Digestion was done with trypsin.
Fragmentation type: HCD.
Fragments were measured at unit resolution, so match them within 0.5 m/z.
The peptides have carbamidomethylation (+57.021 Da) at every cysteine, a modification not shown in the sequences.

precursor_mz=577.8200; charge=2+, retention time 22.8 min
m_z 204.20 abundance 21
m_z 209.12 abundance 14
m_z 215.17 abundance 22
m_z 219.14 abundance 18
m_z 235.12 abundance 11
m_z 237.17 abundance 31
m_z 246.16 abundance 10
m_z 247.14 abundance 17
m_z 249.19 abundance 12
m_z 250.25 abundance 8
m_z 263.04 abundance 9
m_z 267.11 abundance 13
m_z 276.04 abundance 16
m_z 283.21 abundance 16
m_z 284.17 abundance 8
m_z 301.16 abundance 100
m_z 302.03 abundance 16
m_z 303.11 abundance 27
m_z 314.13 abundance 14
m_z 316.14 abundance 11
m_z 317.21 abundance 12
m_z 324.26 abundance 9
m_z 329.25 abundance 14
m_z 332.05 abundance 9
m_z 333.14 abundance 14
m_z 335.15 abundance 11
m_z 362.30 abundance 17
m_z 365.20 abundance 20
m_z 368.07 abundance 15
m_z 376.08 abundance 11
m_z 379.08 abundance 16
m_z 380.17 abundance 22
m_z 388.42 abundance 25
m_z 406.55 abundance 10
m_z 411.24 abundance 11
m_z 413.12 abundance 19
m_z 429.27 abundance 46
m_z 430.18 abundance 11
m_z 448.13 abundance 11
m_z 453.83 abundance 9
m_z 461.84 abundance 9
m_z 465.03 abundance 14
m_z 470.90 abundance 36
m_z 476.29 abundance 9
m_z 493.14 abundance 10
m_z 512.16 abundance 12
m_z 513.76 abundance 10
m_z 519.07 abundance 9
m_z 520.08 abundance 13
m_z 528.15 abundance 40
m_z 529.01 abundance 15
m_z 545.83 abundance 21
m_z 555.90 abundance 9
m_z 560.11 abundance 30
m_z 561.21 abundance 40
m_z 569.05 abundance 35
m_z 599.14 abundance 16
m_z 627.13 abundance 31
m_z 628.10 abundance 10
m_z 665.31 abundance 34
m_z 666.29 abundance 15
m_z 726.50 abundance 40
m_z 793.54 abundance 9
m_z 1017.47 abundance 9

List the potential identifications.
VDFQHVKPGK
ID confidence: 99%
Not ruled out: none

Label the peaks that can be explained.
y2: 204.20
b2: 215.17
y3-H2O: 283.21
y3: 301.16
b3: 362.30
y4-H2O: 411.24
y4: 429.27
y4 isotope: 430.18
y8++: 470.90
y5: 528.15
y5 isotope: 529.01
parent-H2O++: 569.05
b5: 627.13
b5 isotope: 628.10
y6: 665.31
y6 isotope: 666.29
b6: 726.50
y7: 793.54

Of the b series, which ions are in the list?
b2, b3, b5 and b6.